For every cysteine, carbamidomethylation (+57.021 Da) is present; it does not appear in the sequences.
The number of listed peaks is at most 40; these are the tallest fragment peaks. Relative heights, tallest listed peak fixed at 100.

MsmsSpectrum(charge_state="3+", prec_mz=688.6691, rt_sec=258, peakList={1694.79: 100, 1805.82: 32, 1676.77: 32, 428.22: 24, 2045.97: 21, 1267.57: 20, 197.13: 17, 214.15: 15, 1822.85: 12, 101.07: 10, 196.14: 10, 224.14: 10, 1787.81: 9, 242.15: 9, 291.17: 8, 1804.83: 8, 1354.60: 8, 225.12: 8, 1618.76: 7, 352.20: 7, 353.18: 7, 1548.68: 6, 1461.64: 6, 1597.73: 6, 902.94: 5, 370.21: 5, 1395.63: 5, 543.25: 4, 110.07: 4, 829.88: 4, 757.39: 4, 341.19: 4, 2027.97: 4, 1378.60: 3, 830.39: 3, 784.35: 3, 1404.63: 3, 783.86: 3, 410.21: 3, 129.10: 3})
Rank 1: QLQPSRPGPGECTLDHGSK
Confidence in the match: 90%
Formula: C85H138N28O30S | Calculated monoisotopic mass: 2062.9854 Da | Precursor error: +0.0 ppm | Stretches of unproven order: Q1-L2, S5-R6, P7-C12, T13-L14, G17-K19
Assigned peaks:
101.07: a1
110.07: Imm-H
129.10: y1-H2O
214.15: a2
224.14: b2-H2O
225.12: b2-NH3
242.15: b2
291.17: y3
341.19: PSR internal
352.20: b3-H2O
353.18: b3-NH3
370.21: b3
410.21: y4-H2O
428.22: y4
543.25: y5
757.39: y7
1354.60: y13
1597.73: y15
1618.76: b15-H2O
1676.77: y16-H2O
1694.79: y16
1804.83: y17-H2O
1805.82: y17-NH3
1822.85: y17

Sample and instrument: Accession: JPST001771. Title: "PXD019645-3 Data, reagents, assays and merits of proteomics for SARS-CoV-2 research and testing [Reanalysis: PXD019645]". The peptides come from proteins digested with trypsin. Source instrument: Orbitrap Fusion Lumos.